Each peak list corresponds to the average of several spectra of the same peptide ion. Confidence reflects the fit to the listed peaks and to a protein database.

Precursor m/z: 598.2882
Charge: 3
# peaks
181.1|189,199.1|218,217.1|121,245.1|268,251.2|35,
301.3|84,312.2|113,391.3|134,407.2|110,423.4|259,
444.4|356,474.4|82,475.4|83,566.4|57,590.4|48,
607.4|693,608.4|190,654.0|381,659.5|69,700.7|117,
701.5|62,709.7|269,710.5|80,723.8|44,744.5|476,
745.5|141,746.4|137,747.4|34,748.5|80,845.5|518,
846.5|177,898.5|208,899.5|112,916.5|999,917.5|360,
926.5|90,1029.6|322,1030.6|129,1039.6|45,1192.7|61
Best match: EDLENYIATHYTAPR
Estimated confidence: confident
Molecular formula: C79H117N21O27; Calculated mass: 1791.8428 Da; Intensity explained: 78%; Bonds covered: 9 of 14; Stretches of unproven order: E1-D2, L3-E4, T12-R15
Annotated peaks: 217.1 (a(2)), 245.1 (b(2)), 301.3 (b(5)(2+)), 423.4 (y(7)(2+)), 444.4 (y(4)), 590.4 (y(5)-NH3), 607.4 (y(5)), 608.4 (y(5) isotope), 654.0 (y(11)(2+)), 709.7 (y(12)-H2O(2+)), 744.5 (y(6)), 745.5 (y(6) isotope), 845.5 (y(7)), 846.5 (y(7) isotope), 898.5 (y(8)-H2O), 899.5 (y(8)-H2O isotope), 916.5 (y(8)), 917.5 (y(8) isotope), 1029.6 (y(9)), 1030.6 (y(9) isotope), 1192.7 (y(10))

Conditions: This one is from Zea mays. Fragmentation | HCD. Fragment masses are of low resolution, good to about 0.5 m/z.